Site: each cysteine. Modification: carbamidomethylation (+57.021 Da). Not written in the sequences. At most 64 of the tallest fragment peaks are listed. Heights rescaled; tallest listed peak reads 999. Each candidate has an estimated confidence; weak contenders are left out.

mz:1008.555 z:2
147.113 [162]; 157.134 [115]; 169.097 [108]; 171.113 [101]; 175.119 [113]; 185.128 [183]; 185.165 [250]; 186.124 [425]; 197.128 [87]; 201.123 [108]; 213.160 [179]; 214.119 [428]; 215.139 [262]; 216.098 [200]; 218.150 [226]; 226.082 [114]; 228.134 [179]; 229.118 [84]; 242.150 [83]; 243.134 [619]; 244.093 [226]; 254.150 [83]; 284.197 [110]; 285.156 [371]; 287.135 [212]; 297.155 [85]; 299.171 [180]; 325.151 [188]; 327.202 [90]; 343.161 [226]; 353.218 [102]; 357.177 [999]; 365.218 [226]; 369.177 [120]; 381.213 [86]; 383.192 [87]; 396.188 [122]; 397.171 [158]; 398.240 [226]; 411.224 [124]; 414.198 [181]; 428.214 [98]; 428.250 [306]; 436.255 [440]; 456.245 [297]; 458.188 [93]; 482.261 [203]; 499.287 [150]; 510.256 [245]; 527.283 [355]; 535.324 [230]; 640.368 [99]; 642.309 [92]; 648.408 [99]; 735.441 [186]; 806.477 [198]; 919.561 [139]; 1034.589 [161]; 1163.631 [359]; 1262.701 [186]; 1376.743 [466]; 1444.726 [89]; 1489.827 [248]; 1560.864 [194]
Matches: {"LENVAINVEDIASLVAFAK": 0.99}
Modified residues: none
Monoisotopic mass: 2015.0939 Da
Bond coverage: 17 of 18
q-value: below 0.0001
Source protein: Phosphoribosylamine--glycine ligase (purD, B6ENA9)
Residues: 43-61
Precursor neutral mass: 2015.095 Da
Residues the ladder does not order: L1-E2
Annotated peaks:
* 147.113 = y(1)
* 157.134 = internal-AI-28
* 171.113 = internal-VA
* 185.128 = internal-AI
* 185.165 = internal-LV-28
* 186.124 = internal-NV-28
* 201.123 = y(2)-17
* 213.160 = internal-LV
* 214.119 = internal-NV
* 215.139 = a(2)
* 216.098 = internal-EN-28
* 218.150 = y(2)
* 226.082 = internal-EN-18
* 228.134 = internal-IN
* 229.118 = internal-VE
* 243.134 = b(2)
* 244.093 = internal-EN
* 284.197 = internal-VAI
* 285.156 = internal-NVA
* 299.171 = internal-AIN
* 325.151 = internal-ENV-18
* 327.202 = internal-INV
* 343.161 = internal-ENV
* 357.177 = b(3)
* 365.218 = y(3)
* 398.240 = internal-NVAI
* 414.198 = internal-ENVA
* 428.250 = a(4)
* 436.255 = y(4)
* 456.245 = b(4)
* 458.188 = internal-NVED
* 499.287 = a(5)
* 510.256 = b(5)-17
* 527.283 = b(5)
* 535.324 = y(5)
* 640.368 = b(6)
* 648.408 = y(6)
* 735.441 = y(7)
* 806.477 = y(8)
* 919.561 = y(9)
* 1034.589 = y(10)
* 1163.631 = y(11)
* 1262.701 = y(12)
* 1376.743 = y(13)
* 1489.827 = y(14)
* 1560.864 = y(15)

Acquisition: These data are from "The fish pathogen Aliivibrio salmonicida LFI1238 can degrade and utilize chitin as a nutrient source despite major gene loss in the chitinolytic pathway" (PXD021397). Sample species: Aliivibrio salmonicida LFI1238. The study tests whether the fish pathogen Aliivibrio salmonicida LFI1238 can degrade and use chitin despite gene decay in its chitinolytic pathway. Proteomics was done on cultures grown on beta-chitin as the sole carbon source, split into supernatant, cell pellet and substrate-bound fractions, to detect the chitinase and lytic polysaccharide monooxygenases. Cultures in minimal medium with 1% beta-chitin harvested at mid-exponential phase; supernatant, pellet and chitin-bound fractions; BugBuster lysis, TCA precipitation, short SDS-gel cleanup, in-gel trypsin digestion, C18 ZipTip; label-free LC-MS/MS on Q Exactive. The sample: strain: LFI1238; medium: minimal medium with 1% beta-chitin as sole carbon source; time: mid-exponential phase. Digestion was done with trypsin. Recorded with HCD fragmentation (instrument: Q Exactive).